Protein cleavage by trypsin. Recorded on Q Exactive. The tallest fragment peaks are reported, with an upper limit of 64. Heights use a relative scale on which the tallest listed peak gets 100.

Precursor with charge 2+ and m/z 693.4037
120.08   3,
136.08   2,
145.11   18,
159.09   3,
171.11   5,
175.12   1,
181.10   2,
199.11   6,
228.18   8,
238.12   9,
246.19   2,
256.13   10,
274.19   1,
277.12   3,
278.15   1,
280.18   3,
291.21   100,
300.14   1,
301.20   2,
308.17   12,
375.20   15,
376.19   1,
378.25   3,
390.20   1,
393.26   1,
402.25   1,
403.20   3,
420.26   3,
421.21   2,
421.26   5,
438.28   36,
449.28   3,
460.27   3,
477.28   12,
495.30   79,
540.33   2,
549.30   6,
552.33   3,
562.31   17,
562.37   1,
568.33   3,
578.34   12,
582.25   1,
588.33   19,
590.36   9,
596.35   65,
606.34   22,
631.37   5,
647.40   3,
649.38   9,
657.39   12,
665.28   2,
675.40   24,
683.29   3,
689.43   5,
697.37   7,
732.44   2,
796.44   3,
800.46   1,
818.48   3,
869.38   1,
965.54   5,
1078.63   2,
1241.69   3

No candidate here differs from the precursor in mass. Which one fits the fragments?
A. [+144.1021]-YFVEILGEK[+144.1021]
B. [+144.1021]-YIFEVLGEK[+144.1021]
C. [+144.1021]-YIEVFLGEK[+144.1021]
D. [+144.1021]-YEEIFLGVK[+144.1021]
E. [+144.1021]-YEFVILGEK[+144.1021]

B

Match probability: 0.90
Ion assignments:
291.21	y1
145.11	cleaved tag
477.28	y3
308.17	b1
590.36	y4
697.37	b4
965.54	y7
689.43	y5
421.26	b2
818.48	y6
120.08	immonium F
420.26	y2
568.33	b3
280.18	a1
796.44	b5
1078.63	y8
540.33	a3
136.08	immonium Y
800.46	y6-H2O
390.20	int IFE
376.19	int FEV
274.19	y1-NH3
402.25	y2-H2O
393.26	a2